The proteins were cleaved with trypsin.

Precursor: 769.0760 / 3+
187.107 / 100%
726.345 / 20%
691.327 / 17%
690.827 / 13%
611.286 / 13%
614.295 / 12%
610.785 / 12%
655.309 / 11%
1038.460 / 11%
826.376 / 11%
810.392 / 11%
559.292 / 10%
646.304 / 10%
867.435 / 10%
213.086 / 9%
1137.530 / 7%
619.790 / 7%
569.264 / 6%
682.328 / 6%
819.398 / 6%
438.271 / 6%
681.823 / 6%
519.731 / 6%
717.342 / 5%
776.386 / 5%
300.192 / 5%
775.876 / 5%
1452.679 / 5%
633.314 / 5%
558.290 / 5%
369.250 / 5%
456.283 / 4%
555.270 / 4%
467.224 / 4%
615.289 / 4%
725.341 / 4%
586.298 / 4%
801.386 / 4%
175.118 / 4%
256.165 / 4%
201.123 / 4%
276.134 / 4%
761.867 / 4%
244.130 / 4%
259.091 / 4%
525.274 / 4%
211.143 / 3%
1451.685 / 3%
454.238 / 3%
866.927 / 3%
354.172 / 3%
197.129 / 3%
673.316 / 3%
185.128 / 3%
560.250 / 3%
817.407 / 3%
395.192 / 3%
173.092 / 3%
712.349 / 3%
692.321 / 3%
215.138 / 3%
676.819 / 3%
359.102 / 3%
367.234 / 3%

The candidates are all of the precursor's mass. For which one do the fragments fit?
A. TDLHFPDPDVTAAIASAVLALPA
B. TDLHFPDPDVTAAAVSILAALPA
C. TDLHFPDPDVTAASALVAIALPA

Final answer: B, TDLHFPDPDVTAAAVSILAALPA. Number of matched b and y ions: 12 for A, 16 for B and 12 for C.

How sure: high
Peak identities: 187.107 = y2, 300.192 = y3, 467.224 = b4, 614.295 = b5, 826.376 = b7, 1038.460 = b9, 519.731 = b9++, 1137.530 = b10, 569.264 = b10++, 619.790 = b11++, 655.309 = b12++, 690.827 = b13++, 1451.685 = b14, 726.345 = b14++, 775.876 = b15++, 819.398 = b16++, 610.785 = b11-H2O++, 646.304 = b12-H2O++, 681.823 = b13-H2O++, 717.342 = b14-H2O++, 810.392 = b16-H2O++, 866.927 = b17-H2O++, 586.298 = a5, 173.092 = int TA, 185.128 = int LA, 201.123 = int VT, 211.143 = int LP, 213.086 = int PD, 244.130 = int TAA, 256.165 = int LAA, 369.250 = int ILAA, 611.286 = b11-H2O++ 13C, 682.328 = b13-H2O++ 13C, 691.327 = b13++ 13C, 1452.679 = b14 13C